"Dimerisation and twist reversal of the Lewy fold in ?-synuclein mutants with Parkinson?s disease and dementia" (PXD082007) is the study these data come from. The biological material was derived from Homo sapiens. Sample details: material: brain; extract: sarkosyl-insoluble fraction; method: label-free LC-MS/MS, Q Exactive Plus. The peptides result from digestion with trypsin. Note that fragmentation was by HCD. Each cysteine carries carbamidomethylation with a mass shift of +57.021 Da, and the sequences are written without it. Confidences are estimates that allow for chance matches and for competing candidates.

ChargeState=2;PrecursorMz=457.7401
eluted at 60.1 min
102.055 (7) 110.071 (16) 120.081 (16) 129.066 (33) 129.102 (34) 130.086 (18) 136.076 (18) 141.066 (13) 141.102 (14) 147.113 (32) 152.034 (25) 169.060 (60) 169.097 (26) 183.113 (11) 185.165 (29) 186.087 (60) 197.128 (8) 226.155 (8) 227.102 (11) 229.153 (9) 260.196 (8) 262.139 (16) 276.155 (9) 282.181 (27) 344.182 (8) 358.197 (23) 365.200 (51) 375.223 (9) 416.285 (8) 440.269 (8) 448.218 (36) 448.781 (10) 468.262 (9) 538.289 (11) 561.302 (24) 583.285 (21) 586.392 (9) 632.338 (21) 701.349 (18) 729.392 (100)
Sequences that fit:
  GQPALWDK [confident, 99%]
Modifications: none
Chemical formula: C42H63N11O12
Theoretical neutral mass: 913.4658 Da
Matched intensity: 63%
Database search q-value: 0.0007
Protein match: Choline dehydrogenase, mitochondrial (CHDH, Q8NE62)
Position in protein: 573-580
Neutral mass: 913.466 Da
Residues the ladder does not order: G1-Q2
Assignments: 147.113 [y1 +K], 262.139 [y2 +D], 448.218 [y3 +W], 561.302 [y4 +L], 632.338 [y5 +A], 729.392 [y6 +P], 365.200 [y6++], 186.087 [b2 +GQ], 129.102 [y1-H2O], 130.086 [y1-NH3], 169.060 [b2-NH3], 141.102 [internal-PA-CO], 169.097 [internal-PA], 282.181 [internal-PAL], 468.262 [internal-PALW], 583.285 [internal-PALWD]